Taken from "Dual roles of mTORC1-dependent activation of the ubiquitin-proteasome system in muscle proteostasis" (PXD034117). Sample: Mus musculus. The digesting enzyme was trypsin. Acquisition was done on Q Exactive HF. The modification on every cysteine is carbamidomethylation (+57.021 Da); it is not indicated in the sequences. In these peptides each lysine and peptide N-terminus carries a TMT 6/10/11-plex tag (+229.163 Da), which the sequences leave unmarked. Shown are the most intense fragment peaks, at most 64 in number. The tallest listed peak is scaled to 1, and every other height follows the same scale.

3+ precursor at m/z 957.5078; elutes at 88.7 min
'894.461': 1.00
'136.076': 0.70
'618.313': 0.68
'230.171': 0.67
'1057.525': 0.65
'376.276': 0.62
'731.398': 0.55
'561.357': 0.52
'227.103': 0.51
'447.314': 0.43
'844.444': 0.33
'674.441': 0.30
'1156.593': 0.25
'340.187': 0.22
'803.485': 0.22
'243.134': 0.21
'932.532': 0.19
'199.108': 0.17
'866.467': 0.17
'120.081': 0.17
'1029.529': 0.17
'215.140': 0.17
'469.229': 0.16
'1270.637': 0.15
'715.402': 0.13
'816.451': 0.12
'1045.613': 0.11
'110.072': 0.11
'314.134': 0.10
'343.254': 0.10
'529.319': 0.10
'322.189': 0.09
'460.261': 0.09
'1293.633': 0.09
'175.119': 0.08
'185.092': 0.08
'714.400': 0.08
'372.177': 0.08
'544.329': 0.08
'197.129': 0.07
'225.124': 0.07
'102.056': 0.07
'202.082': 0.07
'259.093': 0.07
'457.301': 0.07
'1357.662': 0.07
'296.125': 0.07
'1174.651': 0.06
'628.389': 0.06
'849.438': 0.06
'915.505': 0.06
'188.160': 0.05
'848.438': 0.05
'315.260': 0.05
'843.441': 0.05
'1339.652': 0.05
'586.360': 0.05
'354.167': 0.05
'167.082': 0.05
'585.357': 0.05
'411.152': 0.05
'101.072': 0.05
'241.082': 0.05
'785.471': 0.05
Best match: LCDLYYVNSPELELEELNAK
Confidence in the match: secure
Formula: C123[13C]8H206N26[15N]2O41S
Calculated monoisotopic mass: 2869.4825 Da
From protein: [Pyruvate dehydrogenase (acetyl-transferring)] kinase isozyme 1, mitochondrial (Pdk1, Q8BFP9)
Protein positions: 237-256
Taxon: Mus musculus
Precursor neutral mass: 2869.502 Da
Order not fixed by the main ion series: C2-D3, P10-L12
Labelled peaks:
* 894.46 = b5
* 136.08 = immonium Y
* 618.31 = b3
* 230.17 = intact tag
* 1057.53 = b6
* 376.28 = y1
* 731.40 = b4
* 561.36 = y3
* 227.10 = int PE
* 447.31 = y2
* 674.44 = y4
* 1156.59 = b7
* 340.19 = int PEL
* 803.49 = y5
* 243.13 = int EL
* 932.53 = y6
* 199.11 = int PE-CO
* 866.47 = a5
* 1029.53 = a6
* 215.14 = int EL-CO
* 469.23 = int PELE
* 1270.64 = b8
* 1045.61 = y7
* 314.13 = int SPE
* 343.25 = b1
* 185.09 = int SP
* 372.18 = int ELE
* 544.33 = y3-NH3
* 225.12 = int EL-H2O
* 102.06 = immonium E
* 202.08 = int NS
* 259.09 = int EE
* 1357.66 = b9
* 296.13 = int SPE-H2O
* 1174.65 = y8
* 849.44 = y13-NH3²⁺
* 915.51 = y6-NH3
* 315.26 = a1
* 1339.65 = b9-H2O
* 354.17 = int ELE-H2O
* 167.08 = int SP-H2O
* 241.08 = int EE-H2O
* 785.47 = y5-H2O